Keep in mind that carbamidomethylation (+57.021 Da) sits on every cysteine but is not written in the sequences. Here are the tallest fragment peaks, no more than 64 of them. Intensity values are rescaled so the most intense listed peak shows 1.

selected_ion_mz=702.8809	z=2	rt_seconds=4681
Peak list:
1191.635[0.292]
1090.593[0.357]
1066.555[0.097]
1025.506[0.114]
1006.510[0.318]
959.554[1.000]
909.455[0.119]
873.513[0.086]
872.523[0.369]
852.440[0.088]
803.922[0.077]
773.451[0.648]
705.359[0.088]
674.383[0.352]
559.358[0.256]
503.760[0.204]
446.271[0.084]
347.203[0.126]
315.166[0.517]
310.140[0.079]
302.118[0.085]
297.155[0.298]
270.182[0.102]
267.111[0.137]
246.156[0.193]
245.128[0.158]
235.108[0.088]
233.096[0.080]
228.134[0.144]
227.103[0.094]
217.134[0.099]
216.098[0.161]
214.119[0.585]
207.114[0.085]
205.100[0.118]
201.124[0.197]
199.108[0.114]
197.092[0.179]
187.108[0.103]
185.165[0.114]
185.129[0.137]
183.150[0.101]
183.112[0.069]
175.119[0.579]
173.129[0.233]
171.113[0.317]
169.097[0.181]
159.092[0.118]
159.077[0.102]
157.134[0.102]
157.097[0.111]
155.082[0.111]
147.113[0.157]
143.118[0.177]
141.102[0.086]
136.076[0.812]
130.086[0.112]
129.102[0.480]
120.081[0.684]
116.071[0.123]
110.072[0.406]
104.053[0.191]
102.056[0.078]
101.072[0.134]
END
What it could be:
#1 VNTMSVVDLVTAR - almost certain
Modifications: none
Calculated mass: 1403.7442 Da
Precursor mass error: +2.1 ppm
Explained intensity: 51%
From protein: Permease (MXAN_1604, Q1DBW7)
Protein positions: 414-426
Organism: Myxococcus xanthus
Peak assignments: 959.55: y9+ | 773.45: y7+ | 214.12: b2+ | 175.12: y1+ | 315.17: b3+ | 872.52: y8+ | 1090.59: y10+ | 674.38: y6+ | 297.16: b3-H2O+ | 1191.64: y11+ | 559.36: y5+ | 173.13: int(VT-CO) | 201.12: int(VT) | 246.16: y2+ | 104.05: imm. M | 169.10: int(SV-H2O) | 197.09: b2-NH3+ | 216.10: int(NT) | 347.20: y3+ | 205.10: int(TM-CO) | 187.11: int(SV) | 446.27: y4+ | 233.10: int(TM) | 183.11: int(VT-H2O)

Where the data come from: Origin (species): Myxococcus xanthus DK 1622. The sample: strain: DK1622 derivative. Proteolysis: trypsin. The instrument used was Q Exactive.